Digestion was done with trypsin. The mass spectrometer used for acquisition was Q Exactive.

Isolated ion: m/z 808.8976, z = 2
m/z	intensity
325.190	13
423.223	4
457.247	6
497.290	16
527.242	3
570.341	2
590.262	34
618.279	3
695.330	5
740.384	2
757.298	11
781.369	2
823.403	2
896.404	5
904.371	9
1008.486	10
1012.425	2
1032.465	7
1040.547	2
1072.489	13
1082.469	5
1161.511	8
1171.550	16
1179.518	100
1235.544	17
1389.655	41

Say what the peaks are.
423.223 → y3
781.369 → y6
896.404 → y7
1082.469 → y9
1179.518 → y10
590.262 → y10²⁺
1389.655 → y12
695.330 → y12²⁺
325.190 → b3
1161.511 → y10-H2O

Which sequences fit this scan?
NLPIPADDKDDFKE
Confidence in the match: 0.99
Other candidates: none close

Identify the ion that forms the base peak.
m/z 1179.518 is due to y10, that is, the last 10 residues (PADDKDDFKE), charge 1+.

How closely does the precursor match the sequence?
Compared with the calculated m/z (808.8938), the error amounts to +4.7 ppm.

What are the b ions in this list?
b3.